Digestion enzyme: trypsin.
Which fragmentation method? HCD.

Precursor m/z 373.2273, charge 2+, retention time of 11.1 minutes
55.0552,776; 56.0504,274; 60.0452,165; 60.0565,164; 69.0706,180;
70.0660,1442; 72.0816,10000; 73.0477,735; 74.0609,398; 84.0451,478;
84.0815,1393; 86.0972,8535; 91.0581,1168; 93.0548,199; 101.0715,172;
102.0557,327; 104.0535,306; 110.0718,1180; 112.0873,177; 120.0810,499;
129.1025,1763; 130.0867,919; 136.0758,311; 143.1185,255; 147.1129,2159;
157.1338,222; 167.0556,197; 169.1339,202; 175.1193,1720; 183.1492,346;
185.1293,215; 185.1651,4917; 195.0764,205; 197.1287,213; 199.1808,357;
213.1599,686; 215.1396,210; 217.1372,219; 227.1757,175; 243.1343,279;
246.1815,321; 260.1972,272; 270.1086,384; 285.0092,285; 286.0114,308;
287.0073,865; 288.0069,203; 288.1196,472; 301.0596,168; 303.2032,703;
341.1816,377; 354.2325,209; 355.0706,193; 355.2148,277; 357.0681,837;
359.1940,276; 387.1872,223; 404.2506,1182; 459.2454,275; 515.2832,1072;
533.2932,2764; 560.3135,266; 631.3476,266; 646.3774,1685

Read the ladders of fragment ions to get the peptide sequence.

The precursor at m/z 373.2273, charge 2+, has a neutral mass of 744.440 Da.

y ladder from the C-terminus, baseline water + proton = 19.018:
y1 147.1129: +128.0951 = K
y2 246.1815: +99.0686 = V
y3 303.2032: +57.0217 = G
y4 404.2506: +101.0474 = T
y5 533.2932: +129.0426 = E
y6 646.3774: +113.0842 = L/I
MH+ - last y ion: 99.07 = V

With a calculated mass of 744.438 Da, VIETGVK is the matched peptide. Telling L from I takes more than these masses.

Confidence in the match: 0.99
Marked peaks:
147.1129	y1
246.1815	y2
303.2032	y3
404.2506	y4
533.2932	y5
646.3774	y6
213.1599	b2
129.1025	y1-H2O
130.0867	y1-NH3
515.2832	y5-H2O
185.1651	a2
215.1396	int. IE-CO
243.1343	int. IE
270.1086	int. ETG-H2O
288.1196	int. ETG
387.1872	int. ETGV
72.0816	Imm-V
74.0609	Imm-T
84.0451	Imm-E-H2O
84.0815	Imm-K-NH3
86.0972	Imm-L/I
102.0557	Imm-E